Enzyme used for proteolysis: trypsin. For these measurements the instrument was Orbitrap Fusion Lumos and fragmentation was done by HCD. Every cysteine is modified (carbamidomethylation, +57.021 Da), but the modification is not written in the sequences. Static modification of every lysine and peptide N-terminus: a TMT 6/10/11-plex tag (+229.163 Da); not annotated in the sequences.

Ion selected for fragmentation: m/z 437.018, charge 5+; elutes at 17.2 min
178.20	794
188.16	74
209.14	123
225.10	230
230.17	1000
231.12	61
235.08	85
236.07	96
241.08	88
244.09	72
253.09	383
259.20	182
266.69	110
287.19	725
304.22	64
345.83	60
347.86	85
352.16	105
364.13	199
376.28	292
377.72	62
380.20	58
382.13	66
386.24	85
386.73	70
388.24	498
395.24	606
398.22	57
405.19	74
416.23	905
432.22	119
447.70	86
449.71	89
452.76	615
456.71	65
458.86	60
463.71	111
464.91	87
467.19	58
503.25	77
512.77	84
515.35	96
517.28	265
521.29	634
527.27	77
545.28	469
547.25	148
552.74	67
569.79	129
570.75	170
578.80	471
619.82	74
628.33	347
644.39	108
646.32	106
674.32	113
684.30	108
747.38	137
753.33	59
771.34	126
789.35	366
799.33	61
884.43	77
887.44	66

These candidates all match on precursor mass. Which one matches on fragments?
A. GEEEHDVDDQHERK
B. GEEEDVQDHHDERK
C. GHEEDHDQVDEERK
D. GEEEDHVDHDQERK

The answer is D. Matched b and y ions per candidate: 13 for A, 9 for B, 3 for C and 17 for D.

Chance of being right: 0.99
Identified fragments: 225.10 int. DH-CO; 230.17 cleaved tag; 244.09 int. DQ; 253.09 int. DH; 259.20 a1+; 266.69 y2++; 287.19 b1+; 347.86 y6+++; 352.16 int. DHV; 364.13 int. EDH-H2O; 376.28 y1+; 382.13 int. EDH; 386.24 y4-H2O++; 386.73 y4-NH3++; 388.24 a2+; 395.24 y4++; 398.22 b2-H2O+; 416.23 b2+; 452.76 y5++; 463.71 b6++; 464.91 y9+++; 467.19 int. DHVD; 503.25 y10+++; 512.77 y6-NH3++; 515.35 y2-NH3+; 517.28 a3+; 521.29 y6++; 527.27 b3-H2O+; 545.28 b3+; 569.79 y7-H2O++; 570.75 b8++; 578.80 y7++; 619.82 y8-NH3++; 628.33 y8++; 644.39 y3-NH3+; 646.32 a4+; 674.32 b4+; 771.34 b5-H2O+; 789.35 b5+